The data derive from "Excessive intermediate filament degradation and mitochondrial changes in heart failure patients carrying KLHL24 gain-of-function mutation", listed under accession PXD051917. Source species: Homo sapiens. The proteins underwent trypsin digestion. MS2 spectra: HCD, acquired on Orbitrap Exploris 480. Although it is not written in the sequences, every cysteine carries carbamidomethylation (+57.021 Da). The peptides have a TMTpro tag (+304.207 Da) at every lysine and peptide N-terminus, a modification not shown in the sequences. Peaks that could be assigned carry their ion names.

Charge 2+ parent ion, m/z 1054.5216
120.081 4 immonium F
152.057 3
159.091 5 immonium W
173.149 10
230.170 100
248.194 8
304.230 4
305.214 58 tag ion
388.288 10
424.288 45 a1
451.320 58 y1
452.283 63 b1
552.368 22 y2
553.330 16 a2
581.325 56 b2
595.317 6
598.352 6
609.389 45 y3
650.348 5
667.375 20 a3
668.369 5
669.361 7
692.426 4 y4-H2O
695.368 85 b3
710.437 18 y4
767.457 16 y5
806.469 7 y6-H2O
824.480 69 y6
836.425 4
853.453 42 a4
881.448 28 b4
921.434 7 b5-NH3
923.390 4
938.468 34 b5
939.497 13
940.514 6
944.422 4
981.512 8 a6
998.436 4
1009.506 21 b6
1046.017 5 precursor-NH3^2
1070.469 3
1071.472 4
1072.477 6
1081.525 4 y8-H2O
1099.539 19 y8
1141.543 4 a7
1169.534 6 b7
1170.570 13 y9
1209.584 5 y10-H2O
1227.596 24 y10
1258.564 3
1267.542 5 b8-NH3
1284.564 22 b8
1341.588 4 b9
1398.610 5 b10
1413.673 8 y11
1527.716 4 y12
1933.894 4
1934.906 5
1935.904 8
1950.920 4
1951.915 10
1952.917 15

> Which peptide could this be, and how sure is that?
FENWGACDGGTGTK (confidence 0.99)

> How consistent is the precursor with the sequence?
Since the calculated m/z is 1054.5218, the error works out to -0.2 ppm.

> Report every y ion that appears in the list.
y1, y2, y3, y4, y5, y6, y8, y9, y10, y11 and y12.